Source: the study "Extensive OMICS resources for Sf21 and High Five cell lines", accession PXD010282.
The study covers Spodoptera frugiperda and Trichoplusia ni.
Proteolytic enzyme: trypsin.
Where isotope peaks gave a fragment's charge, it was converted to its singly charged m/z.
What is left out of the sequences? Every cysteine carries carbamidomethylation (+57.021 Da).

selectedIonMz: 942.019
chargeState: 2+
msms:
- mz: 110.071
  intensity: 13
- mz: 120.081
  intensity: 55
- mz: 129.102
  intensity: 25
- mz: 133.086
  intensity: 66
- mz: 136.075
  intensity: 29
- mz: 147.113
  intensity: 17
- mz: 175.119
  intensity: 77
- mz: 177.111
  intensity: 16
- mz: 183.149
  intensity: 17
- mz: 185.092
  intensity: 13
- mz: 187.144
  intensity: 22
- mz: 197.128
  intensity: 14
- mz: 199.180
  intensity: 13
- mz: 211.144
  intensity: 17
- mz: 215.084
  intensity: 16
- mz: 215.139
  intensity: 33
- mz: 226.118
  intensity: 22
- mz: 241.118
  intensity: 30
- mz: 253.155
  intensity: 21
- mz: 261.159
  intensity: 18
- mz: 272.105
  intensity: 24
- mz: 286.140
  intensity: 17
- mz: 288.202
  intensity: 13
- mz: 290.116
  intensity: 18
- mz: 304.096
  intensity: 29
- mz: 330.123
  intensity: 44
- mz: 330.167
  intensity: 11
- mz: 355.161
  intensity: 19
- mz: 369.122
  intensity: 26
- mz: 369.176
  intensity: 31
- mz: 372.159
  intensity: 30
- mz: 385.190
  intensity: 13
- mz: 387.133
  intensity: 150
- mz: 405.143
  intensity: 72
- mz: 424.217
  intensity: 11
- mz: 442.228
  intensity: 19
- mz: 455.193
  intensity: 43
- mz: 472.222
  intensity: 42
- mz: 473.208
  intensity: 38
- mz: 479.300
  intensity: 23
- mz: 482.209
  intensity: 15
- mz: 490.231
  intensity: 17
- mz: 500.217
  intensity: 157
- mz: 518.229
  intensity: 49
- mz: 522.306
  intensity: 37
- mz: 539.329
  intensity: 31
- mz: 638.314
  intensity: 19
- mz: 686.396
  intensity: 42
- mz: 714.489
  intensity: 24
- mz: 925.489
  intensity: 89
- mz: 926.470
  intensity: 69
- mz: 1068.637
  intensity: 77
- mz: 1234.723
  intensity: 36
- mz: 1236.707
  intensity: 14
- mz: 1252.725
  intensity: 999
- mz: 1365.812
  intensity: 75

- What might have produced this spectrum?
  DGMTLIPSPQEVTLILR (near certain)

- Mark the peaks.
  175.119 is y1; 288.202 is y2; 714.489 is y6; 1068.637 is y9; 1252.725 is y11; 1365.812 is y12; 304.096 is b3; 405.143 is b4; 518.229 is b5; 1234.723 is y11-H2O; 387.133 is b4-H2O; 500.217 is b5-H2O; 490.231 is a5; 183.149 is int IP-CO; 185.092 is int PS; 187.144 is int TL-CO; 197.128 is int TL-H2O; 211.144 is int IP; 215.139 is int TL; 226.118 is int PQ; 272.105 is int GMT-H2O; 290.116 is int GMT; 330.167 is int EVT; 355.161 is int PQE; 638.314 is int PSPQEV

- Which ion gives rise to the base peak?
  m/z 1252.725 is identified as y11, representing the last 11 residues (PSPQEVTLILR), charge 1+.

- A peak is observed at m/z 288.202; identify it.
  The ion observed at m/z 288.202 is y2. It represents the last 2 residues (LR), charge 1+.

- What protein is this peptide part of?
  SFRICE_011248 (SFRICE_011248, A0A2H1VV57, Spodoptera frugiperda), residues 62 to 78; the same sequence is also encoded elsewhere (other genes: 1).

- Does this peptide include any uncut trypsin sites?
  None present.